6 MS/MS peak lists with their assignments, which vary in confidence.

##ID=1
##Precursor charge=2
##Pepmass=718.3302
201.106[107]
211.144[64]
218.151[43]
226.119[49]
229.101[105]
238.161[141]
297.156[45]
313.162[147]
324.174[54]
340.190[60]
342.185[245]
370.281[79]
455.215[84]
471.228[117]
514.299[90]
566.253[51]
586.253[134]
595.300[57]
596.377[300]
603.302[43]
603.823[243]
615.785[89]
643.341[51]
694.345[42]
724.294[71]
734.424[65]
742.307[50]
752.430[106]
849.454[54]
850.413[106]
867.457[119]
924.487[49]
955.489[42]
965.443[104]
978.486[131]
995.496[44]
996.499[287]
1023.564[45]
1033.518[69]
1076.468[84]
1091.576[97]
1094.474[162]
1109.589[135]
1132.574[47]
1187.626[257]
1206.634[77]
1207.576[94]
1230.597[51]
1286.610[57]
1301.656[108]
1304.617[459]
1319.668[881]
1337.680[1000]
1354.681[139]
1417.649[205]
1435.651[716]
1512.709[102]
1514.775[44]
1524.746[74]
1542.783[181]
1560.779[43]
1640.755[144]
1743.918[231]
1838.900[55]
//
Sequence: MPIEDSS[+79.9663]PEK[+4.0251]GR[+6.0201] (confidence 0.85); else MPIEDS[+79.9663]SPEK[+4.0251]GR[+6.0201] (confidence 0.15)
Intensity explained: 45%; Backbone bonds with an ion: 8 of 11
Fragment matches under the best match:
ion	m/z
precursor	1435.65
y11	1304.62
y5	596.38
y9-H3PO4	996.50
b3	342.19
y11-H3PO4++	603.82
y9	1094.47
y2	238.16
y10-H3PO4	1109.59
b5	586.25
y8-H3PO4	867.46
b4	471.23
a2	201.11
y7	850.41
y7-H3PO4	752.43
b2	229.10
y8	965.44
internal-PIED	455.22
y9-H2O	1076.47
y3	370.28
y11-H3PO4	1206.63
internal-PIE	340.19
y11-H2O	1286.61
b3-H2O	324.17
b7-H3PO4	742.31

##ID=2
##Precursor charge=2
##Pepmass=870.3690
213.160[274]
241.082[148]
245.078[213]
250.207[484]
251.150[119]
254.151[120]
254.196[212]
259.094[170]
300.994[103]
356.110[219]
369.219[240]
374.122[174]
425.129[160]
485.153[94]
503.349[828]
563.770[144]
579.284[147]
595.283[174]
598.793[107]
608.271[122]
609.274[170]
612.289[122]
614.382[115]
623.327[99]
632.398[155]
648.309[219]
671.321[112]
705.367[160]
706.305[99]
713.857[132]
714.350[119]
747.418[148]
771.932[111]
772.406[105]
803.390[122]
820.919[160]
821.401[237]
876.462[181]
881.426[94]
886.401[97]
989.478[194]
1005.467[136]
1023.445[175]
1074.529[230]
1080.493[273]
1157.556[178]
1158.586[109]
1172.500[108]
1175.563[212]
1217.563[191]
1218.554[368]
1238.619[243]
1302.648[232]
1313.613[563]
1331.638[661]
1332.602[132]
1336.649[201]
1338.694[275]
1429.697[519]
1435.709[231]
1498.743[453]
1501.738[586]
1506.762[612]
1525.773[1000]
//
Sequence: VLS[+79.9663]STS[+79.9663]EEDEPGVVK[+4.0251] (confidence 0.60); else VLSS[+79.9663]TS[+79.9663]EEDEPGVVK[+4.0251] (confidence 0.40)
Fragment matches under the best match:
ion	m/z
y5	503.35
y2	250.21
b2	213.16
y10-H3PO4	1074.53
y11-H3PO4	1175.56
y8	876.46
y6	632.40
y7	747.42
y6-H2O	614.38
y10	1172.50

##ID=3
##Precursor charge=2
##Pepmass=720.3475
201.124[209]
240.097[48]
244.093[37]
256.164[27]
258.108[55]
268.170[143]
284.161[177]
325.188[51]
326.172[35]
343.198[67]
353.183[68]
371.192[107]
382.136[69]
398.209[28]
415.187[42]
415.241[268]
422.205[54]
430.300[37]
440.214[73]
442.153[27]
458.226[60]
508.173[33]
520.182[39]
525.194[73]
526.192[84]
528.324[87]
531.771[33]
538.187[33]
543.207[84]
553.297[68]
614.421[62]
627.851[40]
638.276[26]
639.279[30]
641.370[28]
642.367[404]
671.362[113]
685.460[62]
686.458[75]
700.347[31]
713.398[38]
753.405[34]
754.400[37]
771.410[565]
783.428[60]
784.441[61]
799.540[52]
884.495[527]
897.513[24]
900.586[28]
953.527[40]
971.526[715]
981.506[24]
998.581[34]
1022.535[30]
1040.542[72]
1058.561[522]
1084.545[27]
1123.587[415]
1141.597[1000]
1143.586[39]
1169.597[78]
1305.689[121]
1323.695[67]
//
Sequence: SLT[+79.9663]SSLENIFSR[+6.0201] (confidence 0.98)
Intensity explained: 68%; Backbone bonds with an ion: 9 of 11; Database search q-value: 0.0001
Fragment matches:
ion	m/z
y10-H3PO4	1141.60
y8	971.53
y6	771.41
y7	884.50
y9	1058.56
y5	642.37
y3	415.24
b2	201.12
b3-H3PO4	284.16
y2	268.17
precursor-H3PO4++	671.36
b4-H3PO4	371.19
y4	528.32
y9-H2O	1040.54
b3	382.14
b5-H3PO4	458.23
internal-EN	244.09
y6-H2O	753.41
b5-H2O	538.19
b7-H3PO4	700.35
y3-NH3	398.21

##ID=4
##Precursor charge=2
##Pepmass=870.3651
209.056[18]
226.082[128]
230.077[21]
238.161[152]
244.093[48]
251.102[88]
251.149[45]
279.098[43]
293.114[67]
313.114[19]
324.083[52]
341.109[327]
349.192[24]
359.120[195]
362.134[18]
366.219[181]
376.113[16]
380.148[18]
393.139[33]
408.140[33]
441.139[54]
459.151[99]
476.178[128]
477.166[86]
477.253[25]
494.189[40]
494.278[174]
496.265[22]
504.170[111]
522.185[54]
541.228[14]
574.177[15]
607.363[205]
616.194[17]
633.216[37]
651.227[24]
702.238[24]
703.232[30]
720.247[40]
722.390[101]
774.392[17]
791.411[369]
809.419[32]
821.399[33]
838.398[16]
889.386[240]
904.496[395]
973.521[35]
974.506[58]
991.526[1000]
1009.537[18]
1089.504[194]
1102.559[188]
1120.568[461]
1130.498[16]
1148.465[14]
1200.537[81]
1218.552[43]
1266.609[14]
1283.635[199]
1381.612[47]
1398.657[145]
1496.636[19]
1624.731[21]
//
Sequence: ENDYESIS[+79.9663]DLQQGR[+6.0201] (confidence 0.99)
Intensity explained: 84%; Backbone bonds with an ion: 10 of 13; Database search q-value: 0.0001
Fragment matches:
ion	m/z
y9-H3PO4	991.53
y10-H3PO4	1120.57
y8-H3PO4	904.50
y7-H3PO4	791.41
b3-H2O	341.11
y7	889.39
y5	607.36
y11-H3PO4	1283.64
b3	359.12
y9	1089.50
y3	366.22
y4	494.28
y2	238.16
y12-H3PO4	1398.66
b2-H2O	226.08
b4-H2O	504.17
y6	722.39
internal-DY-CO	251.10
y10-H2O	1200.54
internal-YE	293.11
b4	522.19
b2	244.09
y11	1381.61
y10	1218.55
internal-DY	279.10
b6-H2O	720.25
a4	494.19
b5-H2O	633.22
internal-DYE	408.14
internal-NDY	393.14
y4-NH3	477.25
b5	651.23
y3-NH3	349.19
y9-H3PO4++	496.27
internal-ND	230.08
y12	1496.64
internal-YES	380.15
internal-YES-H2O	362.13
b10-H3PO4	1148.47

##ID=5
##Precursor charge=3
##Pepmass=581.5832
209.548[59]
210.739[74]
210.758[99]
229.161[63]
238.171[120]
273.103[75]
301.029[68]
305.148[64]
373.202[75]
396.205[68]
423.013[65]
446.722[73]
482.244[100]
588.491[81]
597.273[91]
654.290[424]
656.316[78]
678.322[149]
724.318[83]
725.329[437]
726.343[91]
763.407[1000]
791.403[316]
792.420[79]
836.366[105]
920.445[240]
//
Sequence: S[+79.9663]ER[+6.0201]TESLEAGDDESK[+4.0251] (confidence 0.40); else SER[+6.0201]TES[+79.9663]LEAGDDESK[+4.0251] (confidence 0.35); else SER[+6.0201]T[+79.9663]ESLEAGDDESK[+4.0251] (confidence 0.20)
Fragment matches under the best match:
ion	m/z
y7	725.33
y6	654.29
b7-H3PO4	791.40
b8-H3PO4	920.45
b6-H3PO4	678.32
y2	238.17
y8-H2O	836.37
y4	482.24
y5	597.27
b7-H3PO4++	396.21

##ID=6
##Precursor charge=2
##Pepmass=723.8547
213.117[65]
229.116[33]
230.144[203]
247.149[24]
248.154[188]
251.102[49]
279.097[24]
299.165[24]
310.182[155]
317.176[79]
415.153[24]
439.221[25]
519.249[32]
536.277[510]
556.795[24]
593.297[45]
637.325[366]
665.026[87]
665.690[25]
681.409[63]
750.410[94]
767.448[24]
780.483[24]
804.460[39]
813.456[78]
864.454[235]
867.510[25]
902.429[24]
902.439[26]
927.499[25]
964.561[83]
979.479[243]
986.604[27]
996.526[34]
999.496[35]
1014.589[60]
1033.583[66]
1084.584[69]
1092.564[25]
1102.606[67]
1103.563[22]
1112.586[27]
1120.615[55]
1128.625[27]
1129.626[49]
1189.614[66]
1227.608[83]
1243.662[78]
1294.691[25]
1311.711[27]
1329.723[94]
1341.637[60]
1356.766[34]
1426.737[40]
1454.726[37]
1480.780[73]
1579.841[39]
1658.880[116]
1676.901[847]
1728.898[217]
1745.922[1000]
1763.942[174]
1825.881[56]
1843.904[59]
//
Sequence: LDSS[+79.9663]PSVSSTLAAK[+4.0251] (confidence 0.65); else LDS[+79.9663]SPSVSSTLAAK[+4.0251] (confidence 0.15)
Fragment matches under the best match:
ion	m/z
y10	964.56
y11-H3PO4	1033.58
y7	681.41
y12-H3PO4	1120.62
b2	229.12
y9	867.51
y8	780.48

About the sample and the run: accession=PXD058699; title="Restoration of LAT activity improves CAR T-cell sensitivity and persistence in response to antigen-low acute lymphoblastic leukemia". The sample under study is from Homo sapiens. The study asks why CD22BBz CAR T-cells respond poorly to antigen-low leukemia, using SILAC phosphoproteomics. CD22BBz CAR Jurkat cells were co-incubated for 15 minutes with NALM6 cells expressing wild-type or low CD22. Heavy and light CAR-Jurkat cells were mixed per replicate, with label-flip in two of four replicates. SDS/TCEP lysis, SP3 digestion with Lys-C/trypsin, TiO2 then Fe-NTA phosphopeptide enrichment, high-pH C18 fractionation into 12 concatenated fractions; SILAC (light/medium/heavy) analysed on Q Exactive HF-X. Enzymatic digestion was performed using trypsin. Analysis was carried out on Q Exactive HF-X. Peaks come from MaxQuant's processed lists, in which most multiply charged fragments are given as 1+.